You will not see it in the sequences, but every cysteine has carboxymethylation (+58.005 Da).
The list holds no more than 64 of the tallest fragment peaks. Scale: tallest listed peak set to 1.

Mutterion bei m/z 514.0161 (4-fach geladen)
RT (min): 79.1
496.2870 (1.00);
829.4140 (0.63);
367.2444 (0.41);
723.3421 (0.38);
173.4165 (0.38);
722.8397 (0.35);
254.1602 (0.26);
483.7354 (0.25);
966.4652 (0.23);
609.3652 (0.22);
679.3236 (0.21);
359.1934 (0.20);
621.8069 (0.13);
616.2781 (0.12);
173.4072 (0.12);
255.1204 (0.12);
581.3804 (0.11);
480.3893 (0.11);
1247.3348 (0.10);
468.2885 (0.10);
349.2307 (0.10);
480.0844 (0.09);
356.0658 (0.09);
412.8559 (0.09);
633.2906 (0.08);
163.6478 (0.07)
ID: RPIELSDYIHPVCLPDK [secure]
Modifications: only the fixed ones
Error: +0.1 ppm
Bond coverage: 10 of 16
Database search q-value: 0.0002
Organism: Bos taurus
Precursor neutral mass: 2052.035 Da
Peak assignments: b2 = 254.1602 | b3-18 = 349.2307 | y3 = 359.1934 | b3 = 367.2444 | a4 = 468.2885 | y8^2 = 483.7354 | b4 = 496.2870 | b5 = 609.3652 | y10^2 = 621.8069 | y5 = 633.2906 | y11^2 = 679.3236 | y12^2 = 722.8397 | y12^2 M+1 = 723.3421 | y7 = 829.4140 | y8 = 966.4652

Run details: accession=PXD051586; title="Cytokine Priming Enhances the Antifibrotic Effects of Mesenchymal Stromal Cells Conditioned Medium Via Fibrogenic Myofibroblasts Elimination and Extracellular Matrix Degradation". Source organism: Homo sapiens. Sample details: strain: adipose-derived mesenchymal stromal cells; material: conditioned medium; treatment: none (resting); extract: proteins retained on 3 kDa filter. The digesting enzyme was trypsin. Instrument for these spectra: Orbitrap Fusion.